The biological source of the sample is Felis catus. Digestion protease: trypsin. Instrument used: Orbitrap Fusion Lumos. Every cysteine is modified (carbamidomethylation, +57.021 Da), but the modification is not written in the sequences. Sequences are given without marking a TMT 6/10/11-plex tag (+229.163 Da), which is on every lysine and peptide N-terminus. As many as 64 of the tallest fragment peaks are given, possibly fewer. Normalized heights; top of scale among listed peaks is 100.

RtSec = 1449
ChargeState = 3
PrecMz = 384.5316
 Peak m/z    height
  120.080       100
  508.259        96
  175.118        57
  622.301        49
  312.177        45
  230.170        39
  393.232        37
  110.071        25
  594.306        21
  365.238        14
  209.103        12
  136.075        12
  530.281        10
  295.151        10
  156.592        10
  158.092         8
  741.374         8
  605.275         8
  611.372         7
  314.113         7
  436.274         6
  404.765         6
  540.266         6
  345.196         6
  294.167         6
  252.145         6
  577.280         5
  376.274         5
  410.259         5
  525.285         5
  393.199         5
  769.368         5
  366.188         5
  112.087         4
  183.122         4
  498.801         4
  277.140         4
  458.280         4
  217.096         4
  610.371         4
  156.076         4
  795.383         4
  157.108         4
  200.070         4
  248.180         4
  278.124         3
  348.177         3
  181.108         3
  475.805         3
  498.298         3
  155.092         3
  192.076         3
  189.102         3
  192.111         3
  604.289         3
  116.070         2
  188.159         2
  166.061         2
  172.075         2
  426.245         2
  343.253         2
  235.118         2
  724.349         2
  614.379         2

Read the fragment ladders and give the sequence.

The precursor ion at m/z 384.5316 carries charge 3+, so its neutral mass is 1150.573 Da.

y-ion ladder, read starting at the C-terminus, from H2O plus a proton (19.018):
y1 175.118: +156.100 = R
y2 312.177: +137.059 = H
y4 530.281: +218.104 = perhaps A + F (order unknown)
Interval from the last y ion to the full peptide (MH+): 621.30 = a gap of unknown composition

The b series goes from the N-terminus, and its starting value is a proton (1.007):
b1 393.232: +392.225 = Y with the terminal +229.16
b2 508.259: +115.027 = D
b3 622.301: +114.042 = N
b4 769.368: +147.067 = F
Gap between the last b ion and the whole peptide (MH+, less water): 364.20 = a gap of unknown composition

The complement of y 312.177 lies 71.04 from b 769.368: A

Matched to YDNFAHR, 1150.572 Da calc.

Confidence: very high, 99%
Peak labels:
imm. F 120.080
b2 508.259
y1 175.118
b3 622.301
y2 312.177
tag ion 230.170
b1 393.232
imm. H 110.071
a3 594.306
a1 365.238
internal AH 209.103
imm. Y 136.075
y4 530.281
y2-NH3 295.151
y2++ 156.592
y1-NH3 158.092
a4 741.374
b3-NH3 605.275
y2-H2O 294.167
b4 769.368
y3-NH3 366.188
imm. R-NH3 112.087
y1-H2O 157.108
internal AH-CO 181.108
y3++ 192.111
b3-H2O 604.289